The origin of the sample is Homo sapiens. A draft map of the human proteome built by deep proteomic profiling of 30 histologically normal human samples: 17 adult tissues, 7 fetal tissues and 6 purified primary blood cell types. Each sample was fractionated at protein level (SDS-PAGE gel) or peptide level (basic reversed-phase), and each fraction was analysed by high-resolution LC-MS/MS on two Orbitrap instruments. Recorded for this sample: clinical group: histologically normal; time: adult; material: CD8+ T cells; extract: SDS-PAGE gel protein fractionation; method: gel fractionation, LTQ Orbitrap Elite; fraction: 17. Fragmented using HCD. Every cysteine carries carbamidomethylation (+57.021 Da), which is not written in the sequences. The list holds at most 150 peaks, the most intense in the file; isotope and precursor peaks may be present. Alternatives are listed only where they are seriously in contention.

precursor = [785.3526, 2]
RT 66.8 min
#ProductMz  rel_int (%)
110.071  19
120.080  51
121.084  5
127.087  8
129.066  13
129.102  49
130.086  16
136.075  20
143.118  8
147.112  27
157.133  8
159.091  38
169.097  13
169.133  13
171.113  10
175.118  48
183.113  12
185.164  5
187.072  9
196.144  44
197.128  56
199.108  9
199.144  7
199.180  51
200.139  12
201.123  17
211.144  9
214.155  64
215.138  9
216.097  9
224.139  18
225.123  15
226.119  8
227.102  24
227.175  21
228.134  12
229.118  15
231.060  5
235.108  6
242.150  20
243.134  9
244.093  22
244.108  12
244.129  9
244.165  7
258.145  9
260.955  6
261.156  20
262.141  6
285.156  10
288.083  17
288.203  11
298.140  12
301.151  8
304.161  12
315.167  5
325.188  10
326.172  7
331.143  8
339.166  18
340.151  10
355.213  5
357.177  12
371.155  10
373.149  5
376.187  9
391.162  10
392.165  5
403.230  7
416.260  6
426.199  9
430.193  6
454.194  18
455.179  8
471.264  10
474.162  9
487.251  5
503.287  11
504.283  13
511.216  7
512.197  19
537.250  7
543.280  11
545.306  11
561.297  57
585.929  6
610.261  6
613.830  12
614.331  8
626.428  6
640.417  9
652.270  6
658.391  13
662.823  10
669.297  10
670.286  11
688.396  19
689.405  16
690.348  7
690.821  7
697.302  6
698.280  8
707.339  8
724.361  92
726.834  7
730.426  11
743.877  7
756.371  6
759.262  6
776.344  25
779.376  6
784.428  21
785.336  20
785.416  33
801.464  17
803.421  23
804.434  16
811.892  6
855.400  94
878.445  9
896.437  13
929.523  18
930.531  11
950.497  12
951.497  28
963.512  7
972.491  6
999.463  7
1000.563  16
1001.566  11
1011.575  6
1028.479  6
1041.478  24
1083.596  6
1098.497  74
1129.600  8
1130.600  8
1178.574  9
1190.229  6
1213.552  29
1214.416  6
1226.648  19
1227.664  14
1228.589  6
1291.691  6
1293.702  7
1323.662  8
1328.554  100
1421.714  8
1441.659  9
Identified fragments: 175.118: y1 +R, 304.161: y2 +E, 403.230: y3 +V, 504.283: y4 +T, 561.297: y5 +G, 724.361: y6 +Y, 855.400: y7 +M, 1041.478: y8 +W, 1098.497: y9 +G, 1328.554: y11 +DD, 242.150: b2 +QI, 357.177: b3 +D, 487.251: y4-NH3, 543.280: y5-H2O, 707.339: y6-NH3, 224.139: b2-H2O, 225.123: b2-NH3, 339.166: b3-H2O, 340.151: b3-NH3, 454.194: b4-H2O, 455.179: b4-NH3, 511.216: b5-H2O, 512.197: b5-NH3, 698.280: b6-NH3, 214.155: a2, 776.344: parent-H2O++, 183.113: int TV-H2O, 201.123: int TV, 229.118: int ID, 231.060: int DD, 244.108: int GW, 258.145: int GTV, 288.083: int DDG, 474.162: int DDGW, 136.075: imm(Y), 159.091: imm(W)
Peptide: QIDDGWMYGTVER (confidence 0.99)
Mods: none | Chemical formula: C68H100N18O23S | Theoretical neutral mass: 1568.6929 Da | Error: -1.5 ppm | Explained intensity: 40% | Organism: Homo sapiens